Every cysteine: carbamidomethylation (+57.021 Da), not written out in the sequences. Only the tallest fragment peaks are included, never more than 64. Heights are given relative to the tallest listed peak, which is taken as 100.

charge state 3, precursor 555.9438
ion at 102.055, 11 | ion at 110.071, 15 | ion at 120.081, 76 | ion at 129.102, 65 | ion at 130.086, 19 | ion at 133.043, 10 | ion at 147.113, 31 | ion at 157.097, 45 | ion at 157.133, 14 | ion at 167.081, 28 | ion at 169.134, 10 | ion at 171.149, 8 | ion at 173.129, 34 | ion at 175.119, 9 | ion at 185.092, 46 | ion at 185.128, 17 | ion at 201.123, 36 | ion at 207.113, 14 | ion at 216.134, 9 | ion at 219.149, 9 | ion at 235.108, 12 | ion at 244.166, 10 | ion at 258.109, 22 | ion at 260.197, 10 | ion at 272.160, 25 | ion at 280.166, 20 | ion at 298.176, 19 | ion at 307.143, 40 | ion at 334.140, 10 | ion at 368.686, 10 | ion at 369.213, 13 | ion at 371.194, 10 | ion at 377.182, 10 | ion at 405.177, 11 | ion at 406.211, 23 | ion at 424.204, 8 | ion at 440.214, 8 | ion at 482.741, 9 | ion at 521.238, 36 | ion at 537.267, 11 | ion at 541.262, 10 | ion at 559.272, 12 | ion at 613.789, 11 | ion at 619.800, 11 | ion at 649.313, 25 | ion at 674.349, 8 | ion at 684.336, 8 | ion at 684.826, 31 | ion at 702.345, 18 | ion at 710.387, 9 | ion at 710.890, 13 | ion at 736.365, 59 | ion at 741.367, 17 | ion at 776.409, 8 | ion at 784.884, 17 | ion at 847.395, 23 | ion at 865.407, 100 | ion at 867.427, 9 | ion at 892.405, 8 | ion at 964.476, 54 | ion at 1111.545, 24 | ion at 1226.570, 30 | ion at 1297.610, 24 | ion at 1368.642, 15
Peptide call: PSLAADFVESKDVCK - confident, 99%
Modified residues: only the fixed ones; Elemental formula: C72H116N18O25S; Theoretical neutral mass: 1664.8080 Da; Backbone bonds with an ion: 13 of 14; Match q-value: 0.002; Protein's organism: Homo sapiens; Residues the ladder does not order: S10-K11
Assigned peaks:
- 102.055: imm E
- 120.081: imm F
- 129.102: y1-H2O+
- 130.086: y1-NH3+
- 133.043: imm C(cam)
- 147.113: y1+
- 157.097: a2+
- 157.133: internal LA-CO
- 167.081: b2-H2O+
- 173.129: internal SL-CO
- 185.092: b2+
- 185.128: internal LA
- 201.123: internal SL
- 216.134: internal SK
- 258.109: internal AAD
- 272.160: internal SLA
- 280.166: b3-H2O+
- 298.176: b3+
- 307.143: y2+
- 334.140: internal ADF
- 368.686: y6++
- 369.213: b4+
- 371.194: internal LAAD
- 405.177: internal AADF
- 406.211: y3+
- 424.204: y7-H2O++
- 482.741: y8++
- 521.238: y4+
- 537.267: b6-H2O+
- 613.789: y10++
- 649.313: y11++
- 674.349: a7+
- 684.336: b7-H2O+
- 684.826: y12++
- 702.345: b7+
- 736.365: y6+
- 741.367: y13++
- 784.884: y14++
- 847.395: y7-H2O+
- 865.407: y7+
- 964.476: y8+
- 1111.545: y9+
- 1226.570: y10+
- 1297.610: y11+
- 1368.642: y12+

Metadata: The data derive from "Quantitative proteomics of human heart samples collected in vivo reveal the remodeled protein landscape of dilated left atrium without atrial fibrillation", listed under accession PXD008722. Sample from Homo sapiens. The sample: material: right atrium biopsy; clinical group: mitral valve regurgitation; fraction: 6. The digesting enzyme was trypsin. Run on Q Exactive, fragmented with HCD.